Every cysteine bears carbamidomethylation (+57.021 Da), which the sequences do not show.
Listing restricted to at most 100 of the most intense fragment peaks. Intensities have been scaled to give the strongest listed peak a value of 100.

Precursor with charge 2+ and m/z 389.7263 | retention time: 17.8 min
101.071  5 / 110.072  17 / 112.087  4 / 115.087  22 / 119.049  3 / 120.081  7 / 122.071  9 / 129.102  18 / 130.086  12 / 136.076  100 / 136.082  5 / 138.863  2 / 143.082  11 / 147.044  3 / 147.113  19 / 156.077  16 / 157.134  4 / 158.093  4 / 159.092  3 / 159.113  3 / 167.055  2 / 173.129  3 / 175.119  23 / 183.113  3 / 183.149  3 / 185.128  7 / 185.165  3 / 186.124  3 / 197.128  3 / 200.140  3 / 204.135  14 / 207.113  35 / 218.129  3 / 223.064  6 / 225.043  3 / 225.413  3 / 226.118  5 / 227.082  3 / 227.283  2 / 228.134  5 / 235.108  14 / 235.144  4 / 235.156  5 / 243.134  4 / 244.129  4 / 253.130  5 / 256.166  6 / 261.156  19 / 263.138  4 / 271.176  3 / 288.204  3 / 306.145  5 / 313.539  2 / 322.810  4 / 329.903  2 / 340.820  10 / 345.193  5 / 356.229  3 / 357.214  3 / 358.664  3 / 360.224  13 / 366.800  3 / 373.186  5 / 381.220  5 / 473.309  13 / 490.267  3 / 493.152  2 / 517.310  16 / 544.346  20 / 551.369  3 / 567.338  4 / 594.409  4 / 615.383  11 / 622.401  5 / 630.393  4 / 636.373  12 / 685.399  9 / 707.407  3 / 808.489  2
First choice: YAAIVNK
Reliability: very high, 99%
Runners-up: none
PTMs: none
Formula: C36H59N9O10
Theoretical neutral mass: 777.4385 Da
Precursor mass error: -0.6 ppm
Cleavages seen: 6 of 6
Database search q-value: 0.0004
Protein: CRISPR system single-strand-specific deoxyribonuclease Cas10/Csm1 (subtype III-A) (cas10, P71629)
Marked peaks: 136.08 (immonium Y), 207.11 (a2+), 115.09 (int AA-CO), 544.35 (y5+), 147.11 (y1+), 261.16 (y2+), 129.10 (y1-H2O+), 235.11 (b2+), 473.31 (y4+), 360.22 (y3+), 130.09 (y1-NH3+), 615.38 (y6+), 143.08 (int AA), 185.13 (int AI), 256.17 (int AAI), 306.15 (b3+), 157.13 (int AI-CO), 244.13 (y2-NH3+)

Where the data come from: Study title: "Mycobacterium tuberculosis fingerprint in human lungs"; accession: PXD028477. Organisms in this study: Homo sapiens and Mycobacterium tuberculosis H37Rv. Proof-of-concept study testing whether pulmonary tuberculosis can be diagnosed from exhaled breath condensate (EBC) by detecting Mycobacterium tuberculosis lipids, lipoarabinomannan and proteins. Label-free proteomics compared individual EBCs from smear-positive adult TB patients and culture- or smear-positive children with healthy adults, healthy children and adults with bacterial pneumonia, and followed some children during anti-TB treatment. Recorded for this sample: material: exhaled breath condensate; extract: total protein, trypsin digest. Cleaved with trypsin. Instrument: Q Exactive HF-X.